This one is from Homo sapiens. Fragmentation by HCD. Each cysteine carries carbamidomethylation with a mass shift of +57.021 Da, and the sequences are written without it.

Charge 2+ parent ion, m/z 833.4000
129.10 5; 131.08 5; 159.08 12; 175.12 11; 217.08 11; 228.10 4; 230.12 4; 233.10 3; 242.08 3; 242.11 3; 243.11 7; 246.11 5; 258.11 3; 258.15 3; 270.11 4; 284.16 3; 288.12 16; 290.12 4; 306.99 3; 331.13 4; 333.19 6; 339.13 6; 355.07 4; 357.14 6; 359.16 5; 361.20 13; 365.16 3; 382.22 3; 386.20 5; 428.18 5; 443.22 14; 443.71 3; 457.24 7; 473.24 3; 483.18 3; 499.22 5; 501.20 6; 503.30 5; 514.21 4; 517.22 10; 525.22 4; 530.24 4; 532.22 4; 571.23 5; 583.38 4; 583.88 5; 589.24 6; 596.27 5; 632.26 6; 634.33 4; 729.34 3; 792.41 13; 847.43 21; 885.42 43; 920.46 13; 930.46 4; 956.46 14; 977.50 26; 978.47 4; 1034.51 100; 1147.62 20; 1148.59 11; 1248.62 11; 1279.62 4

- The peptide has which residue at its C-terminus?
  The residue is arginine (R).

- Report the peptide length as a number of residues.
  The peptide is 19 residues long.

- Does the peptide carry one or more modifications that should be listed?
  No.

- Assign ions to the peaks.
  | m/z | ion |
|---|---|
| 175.12 | y1 +R |
| 333.19 | y3 +SA |
| 503.30 | y5 +GL |
| 634.33 | y6 +M |
| 792.41 | y8 +GT |
| 920.46 | y10 +GA |
| 977.50 | y11 +G |
| 1034.51 | y12 +G |
| 1248.62 | y14 +TL |
| 331.13 | b4 |
| 501.20 | b6-H2O |
| 159.08 | a2 |
| 230.12 | int(AGT) |
| 243.11 | int(GGGA) |
| 258.15 | int(GLS) |
| 290.12 | int(GTM) |

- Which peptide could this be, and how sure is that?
  ADGSSTLGGGAGTMGLSAR
ID confidence: 99%

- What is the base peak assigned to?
  m/z 1034.51: y12, the last 12 residues (GGGAGTMGLSAR), charge 1+.

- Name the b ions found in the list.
  b4.

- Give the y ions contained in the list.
  y1, y3, y5, y6, y8, y10, y11, y12 and y14.

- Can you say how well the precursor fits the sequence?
  The expected m/z is 833.3967, making the error +4.0 ppm.